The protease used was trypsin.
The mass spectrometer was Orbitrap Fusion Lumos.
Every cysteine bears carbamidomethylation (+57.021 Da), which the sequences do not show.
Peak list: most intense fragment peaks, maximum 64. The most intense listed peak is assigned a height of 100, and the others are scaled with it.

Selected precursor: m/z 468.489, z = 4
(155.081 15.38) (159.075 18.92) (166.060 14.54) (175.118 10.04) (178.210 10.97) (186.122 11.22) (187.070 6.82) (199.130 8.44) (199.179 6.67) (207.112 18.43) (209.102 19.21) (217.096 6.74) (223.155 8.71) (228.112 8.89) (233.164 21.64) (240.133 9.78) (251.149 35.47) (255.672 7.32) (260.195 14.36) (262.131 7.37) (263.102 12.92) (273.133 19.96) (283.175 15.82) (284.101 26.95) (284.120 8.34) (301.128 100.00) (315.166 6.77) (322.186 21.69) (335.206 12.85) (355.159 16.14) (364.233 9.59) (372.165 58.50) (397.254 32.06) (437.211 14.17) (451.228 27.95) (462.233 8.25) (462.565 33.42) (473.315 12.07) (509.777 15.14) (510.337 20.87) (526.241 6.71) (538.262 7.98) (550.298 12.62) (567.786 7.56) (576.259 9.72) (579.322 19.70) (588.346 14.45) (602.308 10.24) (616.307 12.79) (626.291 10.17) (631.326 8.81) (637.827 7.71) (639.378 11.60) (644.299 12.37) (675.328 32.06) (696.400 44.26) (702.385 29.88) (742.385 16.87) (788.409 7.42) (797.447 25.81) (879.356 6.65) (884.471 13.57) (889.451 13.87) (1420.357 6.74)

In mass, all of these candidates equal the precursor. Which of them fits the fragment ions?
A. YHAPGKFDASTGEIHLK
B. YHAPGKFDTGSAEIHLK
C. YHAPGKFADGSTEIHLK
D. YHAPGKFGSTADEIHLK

Candidate A.

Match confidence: 0.99
Marked peaks: 260.195 (y2), 397.254 (y3), 199.130 (y3++), 510.337 (y4), 255.672 (y4++), 639.378 (y5), 696.400 (y6), 797.447 (y7), 884.471 (y8), 301.128 (b2), 372.165 (b3), 526.241 (b5), 273.133 (a2), 283.175 (int PGK), 364.233 (int IHL), 437.211 (int GEIH), 462.233 (int KFDA), 616.307 (int PGKFDA)